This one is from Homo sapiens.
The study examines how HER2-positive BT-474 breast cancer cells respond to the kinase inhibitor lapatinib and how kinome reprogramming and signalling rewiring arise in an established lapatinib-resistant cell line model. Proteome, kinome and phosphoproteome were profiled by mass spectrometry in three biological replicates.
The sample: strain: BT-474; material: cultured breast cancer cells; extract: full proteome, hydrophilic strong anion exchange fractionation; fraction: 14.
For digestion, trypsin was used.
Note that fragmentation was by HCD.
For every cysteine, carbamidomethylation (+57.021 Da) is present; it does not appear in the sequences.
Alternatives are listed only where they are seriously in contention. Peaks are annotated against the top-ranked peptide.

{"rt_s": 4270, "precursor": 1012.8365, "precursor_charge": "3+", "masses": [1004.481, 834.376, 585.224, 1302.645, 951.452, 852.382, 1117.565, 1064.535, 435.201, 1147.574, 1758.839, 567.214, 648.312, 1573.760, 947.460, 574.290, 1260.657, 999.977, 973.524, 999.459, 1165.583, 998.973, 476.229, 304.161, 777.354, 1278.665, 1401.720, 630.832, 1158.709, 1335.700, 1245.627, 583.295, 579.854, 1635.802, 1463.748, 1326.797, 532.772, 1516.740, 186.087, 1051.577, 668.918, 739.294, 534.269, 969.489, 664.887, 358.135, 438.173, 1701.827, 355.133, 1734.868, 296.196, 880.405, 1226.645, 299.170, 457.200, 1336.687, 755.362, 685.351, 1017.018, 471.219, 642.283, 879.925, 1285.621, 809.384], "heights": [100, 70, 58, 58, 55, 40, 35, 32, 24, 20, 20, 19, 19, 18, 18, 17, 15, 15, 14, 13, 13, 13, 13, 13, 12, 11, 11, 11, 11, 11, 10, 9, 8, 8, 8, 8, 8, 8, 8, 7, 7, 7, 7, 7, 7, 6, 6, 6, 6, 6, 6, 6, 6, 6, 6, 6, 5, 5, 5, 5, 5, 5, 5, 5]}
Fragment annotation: 304.16 (y2+ +ER) | 435.20 (y3+ +M) | 534.27 (y4+ +V) | 648.31 (y5+ +N) | 777.35 (y6+ +E) | 834.38 (y7+ +G) | 947.46 (y8+ +L) | 1004.48 (y9+ +G) | 1117.57 (y10+ +L) | 1245.63 (y11+ +Q) | 1302.65 (y12+ +G) | 1401.72 (y13+ +V) | 1516.74 (y14+ +D) | 1573.76 (y15+ +G) | 1701.83 (y16+ +Q) | 1758.84 (y17+ +G) | 879.93 (y17++) | 1226.65 (y24++) | 969.49 (y28+++) | 355.13 (b3+ +[Carbamyl]-SHS) | 585.22 (b5+ +TE) | 739.29 (b7+ +PG) | 852.38 (b8+ +L) | 951.45 (b9+ +V) | 476.23 (b9++) | 1064.54 (b10+ +L) | 532.77 (b10++) | 1165.58 (b11+ +T) | 583.30 (b11++) | 1278.67 (b12+ +L) | 1463.75 (b14+ +GQ) | 1635.80 (b16+ +GD) | 1734.87 (b17+ +V) | 1017.02 (b20++ +GQL) | 1285.62 (y12-NH3+) | 438.17 (b4-H2O+) | 567.21 (b5-H2O+) | 1147.57 (b11-H2O+) | 574.29 (b11-H2O++) | 1260.66 (b12-H2O+) | 630.83 (b12-H2O++) | 186.09 (int(GQ)) | 299.17 (int(LGQ)) | 358.14 (int(GQGD))
Interpretation: [Carbamyl]-SHSTEPGLVLTLGQGDVGQLGLGENVMER (very high, 99%)
Modified residues: carbamylation on the N-terminus
Calculated mass: 3035.4982 Da
Bonds covered: 24 of 28
Source protein: Regulator of chromosome condensation (RCC1, P18754)
Taxon: Homo sapiens
Observed mass: 3035.488 Da
Residues the ladder does not order: H2-S3, T4-E5, P6-G7, E28-R29